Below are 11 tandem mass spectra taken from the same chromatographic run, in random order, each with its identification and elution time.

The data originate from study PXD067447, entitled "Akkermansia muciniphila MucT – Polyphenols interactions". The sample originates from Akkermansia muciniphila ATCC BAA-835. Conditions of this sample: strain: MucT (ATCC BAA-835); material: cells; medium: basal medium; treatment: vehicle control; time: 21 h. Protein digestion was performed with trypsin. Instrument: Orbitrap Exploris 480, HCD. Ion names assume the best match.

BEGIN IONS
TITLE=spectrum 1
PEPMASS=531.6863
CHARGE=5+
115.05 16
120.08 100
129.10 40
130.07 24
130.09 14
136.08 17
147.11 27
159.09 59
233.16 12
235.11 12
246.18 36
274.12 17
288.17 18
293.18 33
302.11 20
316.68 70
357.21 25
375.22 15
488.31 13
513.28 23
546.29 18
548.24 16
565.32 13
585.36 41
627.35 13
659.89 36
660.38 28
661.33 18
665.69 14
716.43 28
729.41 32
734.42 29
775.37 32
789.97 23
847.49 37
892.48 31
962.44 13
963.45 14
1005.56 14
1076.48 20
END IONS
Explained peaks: {"imm(F)": 120.08, "imm(W)": 159.09, "y5": 585.36, "y1-18": 129.10, "y15^2+": 847.49, "y12^2+": 659.89, "y2": 246.18, "y5^2+": 293.18, "b7": 775.37, "y7": 729.41, "y8": 892.48, "y13^2+": 716.43, "y1": 147.11, "y3-18": 357.21, "b5": 513.28, "y14^2+": 789.97, "b9": 1076.48, "DW internal": 302.11, "imm(Y)": 136.08, "DW-28 internal": 274.12, "b2": 115.05, "REFD internal": 548.24, "y3": 375.22, "y1-17": 130.09, "y17^3+": 665.69, "y9": 1005.56, "y15^3+": 565.32, "y4": 488.31, "y16^3+": 627.35}
Peptide: GGIREFDWDFIGKKIYGSPIEVK
P(correct): 99%
Runners-up: nothing close
RT: 37.3 min

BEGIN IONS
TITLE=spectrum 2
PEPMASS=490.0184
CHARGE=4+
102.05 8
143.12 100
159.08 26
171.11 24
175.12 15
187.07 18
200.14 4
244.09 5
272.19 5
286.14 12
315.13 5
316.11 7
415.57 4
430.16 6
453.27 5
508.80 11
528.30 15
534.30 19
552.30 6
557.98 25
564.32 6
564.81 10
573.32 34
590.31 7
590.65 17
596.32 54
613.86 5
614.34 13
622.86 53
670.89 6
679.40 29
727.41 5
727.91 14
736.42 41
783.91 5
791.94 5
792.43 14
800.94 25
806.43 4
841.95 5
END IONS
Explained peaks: {"a2": 143.12, "y15^3+": 596.32, "y10^2+": 622.86, "y12^2+": 736.42, "y9^2+": 573.32, "y11^2+": 679.40, "DA-28 internal": 159.08, "y14^3+": 557.98, "y13^2+": 800.94, "b2": 171.11, "y13^3+": 534.30, "DA internal": 187.07, "y1": 175.12, "y12-17^2+": 727.91, "y13-17^2+": 792.43, "y10-17^2+": 614.34, "b3": 286.14, "y8^2+": 508.80, "y9-17^2+": 564.81, "imm(E)": 102.05, "DAE internal": 316.11, "y9-18^2+": 564.32, "y11-17^2+": 670.89, "DAEN internal": 430.16, "y12-18^2+": 727.41, "y13-18^2+": 791.94, "y11^3+": 453.27, "EN internal": 244.09, "y10-18^2+": 613.86, "y4^2+": 272.19, "AEN internal": 315.13, "y10^3+": 415.57}
Peptide: GLDAENLVESTREVLRR
P(correct): 99%
Runners-up: nothing close
RT: 33.3 min

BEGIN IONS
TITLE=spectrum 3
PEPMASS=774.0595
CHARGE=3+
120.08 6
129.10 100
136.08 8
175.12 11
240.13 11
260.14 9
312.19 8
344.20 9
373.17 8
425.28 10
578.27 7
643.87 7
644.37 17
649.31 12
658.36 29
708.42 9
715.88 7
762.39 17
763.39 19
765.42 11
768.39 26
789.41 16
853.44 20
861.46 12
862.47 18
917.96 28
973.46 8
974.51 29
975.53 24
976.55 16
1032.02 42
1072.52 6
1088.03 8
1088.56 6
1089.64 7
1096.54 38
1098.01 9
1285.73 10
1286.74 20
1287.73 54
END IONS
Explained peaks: {"y17^2+": 1032.02, "y18^2+": 1096.54, "y16^2+": 974.51, "y11^2+": 658.36, "y15^2+": 917.96, "p-17^3+": 768.39, "y14^2+": 853.44, "y13^2+": 789.41, "b2-18": 240.13, "y1": 175.12, "y5^2+": 344.20, "b3": 373.17, "y18-17^2+": 1088.03, "y8-17": 973.46, "y12^2+": 715.88, "y9-17": 1072.52, "imm(F)": 120.08}
Peptide: KEDLEQFDLIVGMDRENLR
P(correct): 99%
Runners-up: nothing close
Likely co-fragmented peptide: MKPTLLVLAAGMGSR/2 at m/z 772.94, with b2 260.14, y6 578.27, y7 649.31, y8 762.39, y9 861.46, y13 1285.73
RT: 35.2 min

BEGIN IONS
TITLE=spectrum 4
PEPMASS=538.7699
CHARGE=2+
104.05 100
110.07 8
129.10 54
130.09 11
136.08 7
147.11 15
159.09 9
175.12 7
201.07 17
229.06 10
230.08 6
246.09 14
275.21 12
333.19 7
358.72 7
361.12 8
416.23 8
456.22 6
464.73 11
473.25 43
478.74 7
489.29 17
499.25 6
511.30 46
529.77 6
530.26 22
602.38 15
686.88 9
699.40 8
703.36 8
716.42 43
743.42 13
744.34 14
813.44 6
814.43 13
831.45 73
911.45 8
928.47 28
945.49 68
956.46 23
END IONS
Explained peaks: {"imm(M)": 104.05, "y6": 831.45, "y7": 945.49, "y1-18": 129.10, "y7^2+": 473.25, "y5": 716.42, "y7-17": 928.47, "p-17^2+": 530.26, "y3": 489.29, "y1": 147.11, "y4": 602.38, "b2": 246.09, "y6-17": 814.43, "y1-17": 130.09, "y7-17^2+": 464.73, "b2-17": 229.06, "imm(W)": 159.09, "y6^2+": 416.23, "b3": 361.12, "y5-17": 699.40, "y2": 333.19, "y5^2+": 358.72, "y6-18": 813.44, "p-18^2+": 529.77, "ND internal": 230.08}
Peptide: MNDNLRWK
P(correct): 99%
Runners-up: nothing close
RT: 17.7 min

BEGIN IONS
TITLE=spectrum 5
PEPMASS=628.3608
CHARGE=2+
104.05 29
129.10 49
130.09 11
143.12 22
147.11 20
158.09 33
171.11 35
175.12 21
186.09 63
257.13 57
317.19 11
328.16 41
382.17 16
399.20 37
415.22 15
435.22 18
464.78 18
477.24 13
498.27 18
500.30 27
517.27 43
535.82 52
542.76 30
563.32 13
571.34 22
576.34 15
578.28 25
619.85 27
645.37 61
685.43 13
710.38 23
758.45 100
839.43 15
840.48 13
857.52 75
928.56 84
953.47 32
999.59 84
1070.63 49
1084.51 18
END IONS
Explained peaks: {"y7": 758.45, "y9": 928.56, "y10": 999.59, "y8": 857.52, "b2": 186.09, "y6": 645.37, "b3": 257.13, "y11^2+": 535.82, "y11": 1070.63, "y5": 517.27, "b4": 328.16, "b5": 399.20, "AV internal": 171.11, "a2": 158.09, "p-17^2+": 619.85, "y10^2+": 500.30, "AV-28 internal": 143.12, "y12^2+": 571.34, "y1": 175.12, "b6": 498.27, "y9^2+": 464.78, "y3": 317.19}
Peptide: NAAAAVLKAEAAR
P(correct): 99%
Runners-up: nothing close
RT: 19.4 min

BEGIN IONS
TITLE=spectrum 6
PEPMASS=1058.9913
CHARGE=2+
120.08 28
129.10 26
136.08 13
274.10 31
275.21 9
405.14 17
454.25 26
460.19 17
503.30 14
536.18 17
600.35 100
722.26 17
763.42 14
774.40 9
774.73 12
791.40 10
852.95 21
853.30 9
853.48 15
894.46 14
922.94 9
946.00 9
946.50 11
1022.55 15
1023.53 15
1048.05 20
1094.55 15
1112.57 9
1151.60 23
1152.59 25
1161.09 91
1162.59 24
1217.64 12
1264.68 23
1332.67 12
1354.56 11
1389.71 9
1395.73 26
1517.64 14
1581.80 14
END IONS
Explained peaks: {"y5": 600.35, "b3": 274.10, "PPMK internal": 454.25, "y1-18": 129.10, "y11": 1395.73, "y9 iso1": 1152.59, "y9": 1151.60, "y10": 1264.68, "b5": 536.18, "b6": 722.26, "b4": 405.14, "y8": 1022.55, "y12": 1581.80, "y4": 503.30, "y6": 763.42, "b12": 1517.64, "y7": 894.46, "imm(Y)": 136.08, "b11": 1354.56, "y12^2+": 791.40, "y2": 275.21, "b7": 853.30}
Peptide: TGDMMWMIEKMYPPMKK
P(correct): 99%
Runners-up: nothing close
RT: 39.2 min

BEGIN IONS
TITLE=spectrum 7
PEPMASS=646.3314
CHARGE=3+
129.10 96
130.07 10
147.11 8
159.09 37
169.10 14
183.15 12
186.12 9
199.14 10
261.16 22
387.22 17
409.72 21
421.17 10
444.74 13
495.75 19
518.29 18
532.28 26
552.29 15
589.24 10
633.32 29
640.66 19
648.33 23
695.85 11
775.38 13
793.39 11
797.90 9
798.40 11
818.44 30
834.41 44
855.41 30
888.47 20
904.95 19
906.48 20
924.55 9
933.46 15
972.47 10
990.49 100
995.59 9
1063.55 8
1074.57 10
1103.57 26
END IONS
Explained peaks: {"y11": 990.49, "y1-18": 129.10, "b7": 834.41, "imm(W)": 159.09, "y9": 818.44, "y17^2+": 855.41, "y7": 633.32, "y12": 1103.57, "b6": 648.33, "y3": 261.16, "y9^2+": 409.72, "y11^2+": 495.75, "y18^2+": 904.95, "p-17^3+": 640.66, "y6": 518.29, "y10": 933.46, "y12^2+": 552.29, "y16^2+ iso1": 798.40, "y14^2+": 695.85, "y11-18": 972.47, "DGFT internal": 421.17, "y2-18": 186.12, "y16^2+": 797.90, "y1": 147.11}
Peptide: KVDGFTWIGDGKDGTVGGK
P(correct): 99%
Runners-up: nothing close
Likely co-fragmented peptide: HGQAVAAASLPALS/2 at m/z 646.85, with y4 387.22, b9 793.39, b10 906.48, b12 1074.57
RT: 26.3 min

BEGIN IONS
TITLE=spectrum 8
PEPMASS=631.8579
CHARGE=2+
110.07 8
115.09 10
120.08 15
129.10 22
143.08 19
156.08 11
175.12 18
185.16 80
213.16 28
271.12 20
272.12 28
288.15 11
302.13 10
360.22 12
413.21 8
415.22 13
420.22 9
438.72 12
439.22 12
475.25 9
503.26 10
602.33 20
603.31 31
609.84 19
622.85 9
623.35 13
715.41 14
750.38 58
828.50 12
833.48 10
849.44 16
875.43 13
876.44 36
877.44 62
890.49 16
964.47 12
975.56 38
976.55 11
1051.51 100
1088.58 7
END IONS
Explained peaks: {"y9": 975.56, "y6": 602.33, "b2-17": 271.12, "y1": 175.12, "b8": 890.49, "imm(F)": 120.08, "y7": 715.41, "p-17^2+": 623.35, "y8": 828.50, "b2": 288.15, "b7": 833.48, "p-18^2+": 622.85, "y4-17": 413.21, "b10": 1088.58}
Peptide: MRFLITAGPTR
P(correct): 99%
Runners-up: nothing close
Likely co-fragmented peptide: VISDVFGADAAAK/2 at m/z 632.33, with b2 213.16, y4 360.22, b4 415.22, y5 475.25, y7 603.31, y8 750.38, y9 849.44, y10 964.47, y11 1051.51
RT: 26.4 min

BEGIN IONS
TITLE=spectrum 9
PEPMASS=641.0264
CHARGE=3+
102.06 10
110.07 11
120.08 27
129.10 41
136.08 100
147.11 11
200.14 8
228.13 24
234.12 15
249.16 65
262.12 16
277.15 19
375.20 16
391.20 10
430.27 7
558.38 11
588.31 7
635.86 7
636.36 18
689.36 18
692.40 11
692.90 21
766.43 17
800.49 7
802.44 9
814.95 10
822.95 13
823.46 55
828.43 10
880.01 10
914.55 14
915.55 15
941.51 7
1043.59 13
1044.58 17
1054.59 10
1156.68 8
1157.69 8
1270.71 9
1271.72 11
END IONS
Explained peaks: {"imm(Y)": 136.08, "a2": 249.16, "y1-18": 129.10, "imm(F)": 120.08, "LN internal": 228.13, "b2": 277.15, "LNF internal": 375.20, "NF internal": 262.12, "NF-28 internal": 234.12, "y8": 914.55, "y14^2+": 822.95, "y9": 1043.59, "y1": 147.11, "y12^2+": 692.40, "y5": 558.38, "y11 iso1": 1271.72, "b3": 391.20, "imm(E)": 102.06, "y11": 1270.71, "y2-18": 200.14, "y10 iso1": 1157.69, "y10": 1156.68, "y7": 800.49, "y11^2+": 635.86}
Peptide: YLNFLNLENEIARLAK
P(correct): 99%
Runners-up: nothing close
RT: 51.6 min

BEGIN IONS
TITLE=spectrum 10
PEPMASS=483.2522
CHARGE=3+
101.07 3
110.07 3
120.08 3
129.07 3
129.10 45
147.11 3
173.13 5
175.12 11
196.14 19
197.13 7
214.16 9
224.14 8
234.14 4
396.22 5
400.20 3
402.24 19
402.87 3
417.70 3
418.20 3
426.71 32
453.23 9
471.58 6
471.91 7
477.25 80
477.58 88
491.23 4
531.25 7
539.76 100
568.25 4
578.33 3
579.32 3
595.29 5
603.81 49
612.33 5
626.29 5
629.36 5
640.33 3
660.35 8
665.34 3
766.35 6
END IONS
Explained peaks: {"y8^2+": 539.76, "p-17^3+": 477.58, "p-18^3+": 477.25, "y9^2+": 603.81, "y6^2+": 426.71, "y1": 175.12, "y3": 453.23, "a2": 214.16, "b2-18": 224.14, "y10^2+": 660.35, "y8-17^2+": 531.25, "y9-17^2+": 595.29, "PEQRD internal": 626.29, "y7^2+": 491.23, "y4": 568.25, "y9^3+": 402.87, "a1": 101.07, "imm(F)": 120.08, "b5-18": 578.33, "y6-18^2+": 417.70, "y6-17^2+": 418.20, "QRD internal": 400.20, "b5-17": 579.32}
Peptide: QIKPEQRDFMR
P(correct): 90%
Runners-up: nothing close
RT: 13.8 min

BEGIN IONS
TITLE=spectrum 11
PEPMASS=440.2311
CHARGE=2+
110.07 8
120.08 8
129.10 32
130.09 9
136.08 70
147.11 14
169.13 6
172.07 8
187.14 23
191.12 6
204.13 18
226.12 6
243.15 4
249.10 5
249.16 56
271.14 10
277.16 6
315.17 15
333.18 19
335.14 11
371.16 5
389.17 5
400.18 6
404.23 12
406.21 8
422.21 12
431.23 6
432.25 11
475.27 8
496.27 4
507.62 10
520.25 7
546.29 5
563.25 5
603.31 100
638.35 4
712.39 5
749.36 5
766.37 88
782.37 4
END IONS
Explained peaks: {"y6": 603.31, "y7": 766.37, "imm(Y)": 136.08, "a2": 249.16, "y1-18": 129.10, "y3": 333.18, "y2": 204.13, "y3-18": 315.17, "y1": 147.11, "y4": 432.25, "YGN internal": 335.14, "GNV internal": 271.14, "y1-17": 130.09, "GN internal": 172.07, "GNVE internal": 400.18, "p-18^2+": 431.23, "b2": 277.16, "y5": 546.29}
Peptide: IYGNVEGK
P(correct): 99%
Runners-up: nothing close
RT: 11.1 min